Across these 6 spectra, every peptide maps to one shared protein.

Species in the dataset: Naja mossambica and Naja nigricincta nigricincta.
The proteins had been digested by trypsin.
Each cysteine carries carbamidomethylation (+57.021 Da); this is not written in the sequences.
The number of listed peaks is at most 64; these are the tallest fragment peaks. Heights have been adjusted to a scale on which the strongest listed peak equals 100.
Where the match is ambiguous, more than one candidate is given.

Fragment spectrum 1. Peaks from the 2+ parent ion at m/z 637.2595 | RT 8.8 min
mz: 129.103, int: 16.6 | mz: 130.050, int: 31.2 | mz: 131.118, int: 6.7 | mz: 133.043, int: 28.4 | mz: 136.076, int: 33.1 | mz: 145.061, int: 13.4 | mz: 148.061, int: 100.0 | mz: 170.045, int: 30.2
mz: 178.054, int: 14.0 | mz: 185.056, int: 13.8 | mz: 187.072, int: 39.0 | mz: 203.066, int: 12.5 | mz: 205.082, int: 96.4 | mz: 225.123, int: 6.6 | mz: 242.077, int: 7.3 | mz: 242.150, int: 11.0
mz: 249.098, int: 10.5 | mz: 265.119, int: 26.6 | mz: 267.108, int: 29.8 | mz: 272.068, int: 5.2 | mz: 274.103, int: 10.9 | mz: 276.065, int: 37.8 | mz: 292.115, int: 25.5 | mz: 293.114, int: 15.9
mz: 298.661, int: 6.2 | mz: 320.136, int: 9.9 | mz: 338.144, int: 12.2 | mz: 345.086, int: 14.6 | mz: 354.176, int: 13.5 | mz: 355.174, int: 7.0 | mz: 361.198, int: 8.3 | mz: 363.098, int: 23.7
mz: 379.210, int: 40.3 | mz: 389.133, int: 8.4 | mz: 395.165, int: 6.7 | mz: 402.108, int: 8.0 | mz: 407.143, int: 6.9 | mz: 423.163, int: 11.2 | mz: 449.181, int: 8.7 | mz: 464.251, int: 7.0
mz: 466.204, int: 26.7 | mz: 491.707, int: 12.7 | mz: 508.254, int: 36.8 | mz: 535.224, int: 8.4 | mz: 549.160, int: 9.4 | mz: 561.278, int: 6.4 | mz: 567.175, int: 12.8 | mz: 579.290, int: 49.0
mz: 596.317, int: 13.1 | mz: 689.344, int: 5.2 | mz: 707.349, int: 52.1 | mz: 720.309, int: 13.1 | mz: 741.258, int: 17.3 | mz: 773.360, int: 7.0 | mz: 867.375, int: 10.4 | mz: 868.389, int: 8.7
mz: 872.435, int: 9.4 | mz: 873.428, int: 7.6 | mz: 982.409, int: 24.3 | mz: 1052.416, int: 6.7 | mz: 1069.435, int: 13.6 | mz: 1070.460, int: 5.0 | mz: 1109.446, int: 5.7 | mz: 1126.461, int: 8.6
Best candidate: LQHEAQCDSGE
Certainty: very high
Marked peaks: 148.061 = y1; 205.082 = y2; 292.115 = y3; 407.143 = y4; 567.175 = y5; 242.150 = b2; 379.210 = b3; 508.254 = b4; 579.290 = b5; 707.349 = b6; 354.176 = b6^2+; 867.375 = b7; 982.409 = b8; 491.707 = b8^2+; 1069.435 = b9; 535.224 = b9^2+; 1126.461 = b10; 130.050 = y1-18; 187.072 = y2-18; 274.103 = y3-18; 389.133 = y4-18; 549.160 = y5-18; 225.123 = b2-17; 361.198 = b3-18; 561.278 = b5-18; 689.344 = b6-18; 1052.416 = b9-17; 145.061 = SG internal; 185.056 = DS-18 internal; 203.066 = DS internal; 249.098 = HE-18 internal; 267.108 = HE internal; 276.065 = CD internal; 320.136 = HEA-18 internal; 338.144 = HEA internal; 345.086 = CDS-18 internal; 363.098 = CDS internal; 466.204 = QHEA internal; 133.043 = immonium C(cam)

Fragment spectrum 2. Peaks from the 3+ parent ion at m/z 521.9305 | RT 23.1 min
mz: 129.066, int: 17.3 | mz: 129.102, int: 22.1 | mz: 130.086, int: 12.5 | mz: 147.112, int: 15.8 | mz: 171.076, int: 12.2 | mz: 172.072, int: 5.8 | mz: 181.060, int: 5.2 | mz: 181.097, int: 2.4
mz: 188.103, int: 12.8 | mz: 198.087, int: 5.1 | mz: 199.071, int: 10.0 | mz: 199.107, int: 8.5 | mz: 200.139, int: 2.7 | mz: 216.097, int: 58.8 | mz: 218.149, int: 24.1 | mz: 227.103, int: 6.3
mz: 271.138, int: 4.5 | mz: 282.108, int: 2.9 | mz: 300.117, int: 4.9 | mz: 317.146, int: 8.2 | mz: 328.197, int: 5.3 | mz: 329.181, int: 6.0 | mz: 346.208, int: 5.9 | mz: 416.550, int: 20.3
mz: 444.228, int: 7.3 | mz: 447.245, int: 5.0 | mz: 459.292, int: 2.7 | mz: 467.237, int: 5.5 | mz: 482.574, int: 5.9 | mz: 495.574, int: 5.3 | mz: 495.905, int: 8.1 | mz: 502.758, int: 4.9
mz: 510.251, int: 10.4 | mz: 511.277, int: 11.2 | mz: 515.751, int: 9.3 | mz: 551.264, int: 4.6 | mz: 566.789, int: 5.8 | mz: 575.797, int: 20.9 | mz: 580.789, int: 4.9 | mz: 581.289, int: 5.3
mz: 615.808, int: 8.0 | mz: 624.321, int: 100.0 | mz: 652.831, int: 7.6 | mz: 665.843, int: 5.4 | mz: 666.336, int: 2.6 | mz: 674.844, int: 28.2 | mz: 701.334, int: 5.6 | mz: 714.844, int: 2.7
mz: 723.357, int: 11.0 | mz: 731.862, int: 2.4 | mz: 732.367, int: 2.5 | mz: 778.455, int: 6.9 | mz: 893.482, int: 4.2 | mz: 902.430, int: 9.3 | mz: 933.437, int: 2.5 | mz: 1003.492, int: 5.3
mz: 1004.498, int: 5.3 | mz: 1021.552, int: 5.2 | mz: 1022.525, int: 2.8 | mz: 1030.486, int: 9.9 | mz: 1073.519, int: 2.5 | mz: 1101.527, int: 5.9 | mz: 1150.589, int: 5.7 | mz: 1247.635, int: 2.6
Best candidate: TNTPEQDRYLQAK
Certainty: very high
Marked peaks: 147.112 = y1; 218.149 = y2; 346.208 = y3; 459.292 = y4; 778.455 = y6; 893.482 = y7; 447.245 = y7^2+; 511.277 = y8^2+; 1150.589 = y9; 575.797 = y9^2+; 1247.635 = y10; 624.321 = y10^2+; 416.550 = y10^3+; 674.844 = y11^2+; 731.862 = y12^2+; 216.097 = b2; 317.146 = b3; 129.102 = y1-18; 130.086 = y1-17; 200.139 = y2-18; 328.197 = y3-18; 329.181 = y3-17; 502.758 = y8-17^2+; 566.789 = y9-18^2+; 615.808 = y10-17^2+; 665.843 = y11-18^2+; 666.336 = y11-17^2+; 723.357 = y12-17^2+; 198.087 = b2-18; 199.071 = b2-17; 300.117 = b3-17; 188.103 = a2; 181.097 = TP-18 internal; 199.107 = TP internal; 227.103 = PE internal; 732.367 = y12^2+ 13C

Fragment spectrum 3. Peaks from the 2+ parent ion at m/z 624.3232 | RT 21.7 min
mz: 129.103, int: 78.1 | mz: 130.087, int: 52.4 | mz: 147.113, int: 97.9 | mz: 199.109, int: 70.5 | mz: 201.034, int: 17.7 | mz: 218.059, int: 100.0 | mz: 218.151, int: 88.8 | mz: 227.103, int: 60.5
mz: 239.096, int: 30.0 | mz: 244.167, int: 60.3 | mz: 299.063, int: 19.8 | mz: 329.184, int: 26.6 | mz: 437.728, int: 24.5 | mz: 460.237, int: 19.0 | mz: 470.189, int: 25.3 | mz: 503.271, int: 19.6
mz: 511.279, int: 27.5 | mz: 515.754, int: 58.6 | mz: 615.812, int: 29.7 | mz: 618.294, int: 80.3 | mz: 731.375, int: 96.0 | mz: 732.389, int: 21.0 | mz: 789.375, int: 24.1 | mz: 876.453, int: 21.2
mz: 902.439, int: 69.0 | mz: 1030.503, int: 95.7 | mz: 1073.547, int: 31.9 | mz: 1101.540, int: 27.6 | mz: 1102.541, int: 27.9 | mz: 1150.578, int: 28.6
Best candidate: PEQDRYLQAK
Certainty: very high
Marked peaks: 147.113 = y1; 218.151 = y2; 511.279 = y8^2+; 1150.578 = y9; 227.103 = b2; 470.189 = b4; 902.439 = b7; 1030.503 = b8; 515.754 = b8^2+; 1101.540 = b9; 129.103 = y1-18; 130.087 = y1-17; 329.184 = y3-17; 876.453 = y7-17; 199.109 = a2; 1073.547 = a9; 615.812 = p-17^2+; 1102.541 = b9 13C

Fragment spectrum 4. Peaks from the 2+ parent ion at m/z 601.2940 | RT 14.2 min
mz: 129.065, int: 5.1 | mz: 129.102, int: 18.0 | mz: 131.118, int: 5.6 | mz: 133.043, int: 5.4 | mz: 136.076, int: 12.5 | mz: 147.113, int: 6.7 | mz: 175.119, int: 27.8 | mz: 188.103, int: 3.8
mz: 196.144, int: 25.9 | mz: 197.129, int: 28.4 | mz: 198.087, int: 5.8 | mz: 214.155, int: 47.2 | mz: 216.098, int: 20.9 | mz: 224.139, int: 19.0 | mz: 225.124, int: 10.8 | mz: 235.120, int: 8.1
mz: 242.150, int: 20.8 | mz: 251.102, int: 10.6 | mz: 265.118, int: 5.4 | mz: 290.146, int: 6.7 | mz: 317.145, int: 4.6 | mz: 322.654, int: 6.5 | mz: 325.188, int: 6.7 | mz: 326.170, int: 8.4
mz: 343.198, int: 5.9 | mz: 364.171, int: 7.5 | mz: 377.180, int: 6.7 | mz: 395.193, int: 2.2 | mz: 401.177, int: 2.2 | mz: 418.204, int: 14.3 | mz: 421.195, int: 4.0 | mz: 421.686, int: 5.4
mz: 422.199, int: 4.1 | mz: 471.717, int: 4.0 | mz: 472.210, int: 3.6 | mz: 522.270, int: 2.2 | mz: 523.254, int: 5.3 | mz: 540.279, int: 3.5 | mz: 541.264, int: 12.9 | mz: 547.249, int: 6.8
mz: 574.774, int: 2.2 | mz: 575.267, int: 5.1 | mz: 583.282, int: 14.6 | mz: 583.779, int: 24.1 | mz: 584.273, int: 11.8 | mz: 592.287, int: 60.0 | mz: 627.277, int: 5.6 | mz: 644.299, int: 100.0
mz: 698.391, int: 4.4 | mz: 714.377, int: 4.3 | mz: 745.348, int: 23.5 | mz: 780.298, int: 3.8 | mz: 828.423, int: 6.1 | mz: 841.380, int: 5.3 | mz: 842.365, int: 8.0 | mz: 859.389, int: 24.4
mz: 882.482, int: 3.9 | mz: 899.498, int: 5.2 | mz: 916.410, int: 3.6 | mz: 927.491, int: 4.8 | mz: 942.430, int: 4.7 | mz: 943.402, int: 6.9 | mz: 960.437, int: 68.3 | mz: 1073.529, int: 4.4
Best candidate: QLTNTPEQDR
Certainty: very high
Marked peaks: 175.119 = y1; 290.146 = y2; 418.204 = y3; 547.249 = y4; 644.299 = y5; 322.654 = y5^2+; 745.348 = y6; 859.389 = y7; 960.437 = y8; 1073.529 = y9; 242.150 = b2; 343.198 = b3; 401.177 = y3-17; 627.277 = y5-17; 364.171 = y6-18^2+; 841.380 = y7-18; 842.365 = y7-17; 421.195 = y7-18^2+; 421.686 = y7-17^2+; 942.430 = y8-18; 943.402 = y8-17; 471.717 = y8-18^2+; 472.210 = y8-17^2+; 224.139 = b2-18; 225.124 = b2-17; 325.188 = b3-18; 326.170 = b3-17; 540.279 = b5-18; 541.264 = b5-17; 214.155 = a2; 592.287 = p-18^2+; 188.103 = TN-28 internal; 198.087 = TN-18 internal; 216.098 = TN internal; 317.145 = TNT internal

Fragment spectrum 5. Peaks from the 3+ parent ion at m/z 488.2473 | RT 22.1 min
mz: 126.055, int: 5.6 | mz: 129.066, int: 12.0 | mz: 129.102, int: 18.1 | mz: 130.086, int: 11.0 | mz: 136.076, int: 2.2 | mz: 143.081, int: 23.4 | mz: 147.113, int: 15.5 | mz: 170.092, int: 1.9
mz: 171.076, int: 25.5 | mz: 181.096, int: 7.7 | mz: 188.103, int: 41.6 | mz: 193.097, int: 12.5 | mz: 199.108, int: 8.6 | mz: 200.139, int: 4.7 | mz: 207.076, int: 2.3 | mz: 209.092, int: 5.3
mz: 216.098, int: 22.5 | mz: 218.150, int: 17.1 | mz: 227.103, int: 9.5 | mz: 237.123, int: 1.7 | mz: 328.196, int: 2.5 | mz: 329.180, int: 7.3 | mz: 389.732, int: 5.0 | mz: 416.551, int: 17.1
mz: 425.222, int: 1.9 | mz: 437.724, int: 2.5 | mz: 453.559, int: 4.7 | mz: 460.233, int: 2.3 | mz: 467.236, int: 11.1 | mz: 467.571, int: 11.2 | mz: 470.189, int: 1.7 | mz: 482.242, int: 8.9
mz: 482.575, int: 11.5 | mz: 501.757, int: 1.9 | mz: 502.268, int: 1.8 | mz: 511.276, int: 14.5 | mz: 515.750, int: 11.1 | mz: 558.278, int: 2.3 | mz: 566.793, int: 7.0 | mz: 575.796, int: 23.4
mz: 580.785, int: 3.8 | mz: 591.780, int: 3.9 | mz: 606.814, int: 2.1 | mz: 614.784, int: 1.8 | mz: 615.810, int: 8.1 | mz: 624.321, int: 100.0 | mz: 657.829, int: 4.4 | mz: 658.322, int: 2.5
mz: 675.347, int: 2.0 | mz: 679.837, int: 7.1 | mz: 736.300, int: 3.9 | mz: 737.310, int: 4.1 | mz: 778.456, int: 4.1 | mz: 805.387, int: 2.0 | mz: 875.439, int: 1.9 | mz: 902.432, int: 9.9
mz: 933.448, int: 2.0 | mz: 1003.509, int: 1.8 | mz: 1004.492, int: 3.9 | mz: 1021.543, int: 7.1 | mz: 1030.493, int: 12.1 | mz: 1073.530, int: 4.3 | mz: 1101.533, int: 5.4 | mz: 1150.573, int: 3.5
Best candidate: NTPEQDRYLQAK
Certainty: very high
Marked peaks: 147.113 = y1; 218.150 = y2; 778.456 = y6; 389.732 = y6^2+; 1021.543 = y8; 511.276 = y8^2+; 575.796 = y9^2+; 624.321 = y10^2+; 416.551 = y10^3+; 216.098 = b2; 129.102 = y1-18; 130.086 = y1-17; 200.139 = y2-18; 328.196 = y3-18; 329.180 = y3-17; 502.268 = y8-18^2+; 566.793 = y9-18^2+; 615.810 = y10-17^2+; 614.784 = b10-17^2+; 188.103 = a2; 482.242 = p-18^3+; 482.575 = p-17^3+; 181.096 = TP-18 internal; 199.108 = TP internal; 209.092 = PE-18 internal; 227.103 = PE internal; 470.189 = PEQD internal; 136.076 = immonium Y

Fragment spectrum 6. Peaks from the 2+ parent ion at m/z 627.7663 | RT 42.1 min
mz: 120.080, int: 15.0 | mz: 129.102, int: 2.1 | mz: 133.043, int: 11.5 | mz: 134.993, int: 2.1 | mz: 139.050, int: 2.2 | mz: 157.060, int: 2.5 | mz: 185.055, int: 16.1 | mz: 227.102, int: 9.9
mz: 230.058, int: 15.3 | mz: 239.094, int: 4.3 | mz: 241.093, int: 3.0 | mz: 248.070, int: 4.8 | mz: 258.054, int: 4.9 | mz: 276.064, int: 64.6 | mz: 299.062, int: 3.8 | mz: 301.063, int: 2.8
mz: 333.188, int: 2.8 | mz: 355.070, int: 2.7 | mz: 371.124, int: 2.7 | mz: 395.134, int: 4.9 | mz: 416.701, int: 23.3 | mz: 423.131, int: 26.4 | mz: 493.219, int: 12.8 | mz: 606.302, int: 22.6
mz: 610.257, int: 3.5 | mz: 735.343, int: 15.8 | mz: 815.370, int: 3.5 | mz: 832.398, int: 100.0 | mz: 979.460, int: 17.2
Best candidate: CDFPELCTGR
Certainty: very high
Marked peaks: 333.188 = y3; 493.219 = y4; 606.302 = y5; 735.343 = y6; 832.398 = y7; 416.701 = y7^2+; 979.460 = y8; 276.064 = b2; 423.131 = b3; 815.370 = y7-17; 258.054 = b2-18; 133.043 = a1; 248.070 = a2; 395.134 = a3; 227.102 = PE internal; 120.080 = immonium F

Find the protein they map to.
Snake venom metalloproteinase-disintegrin-like mocarhagin (Q10749, Naja mossambica).

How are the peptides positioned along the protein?
QLTNTPEQDR (190-199), TNTPEQDRYLQAK (192-204), NTPEQDRYLQAK (193-204), PEQDRYLQAK (195-204), LQHEAQCDSGE (442-452), CDFPELCTGR (473-482).

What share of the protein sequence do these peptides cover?
Covered residues: 36/609 (6%).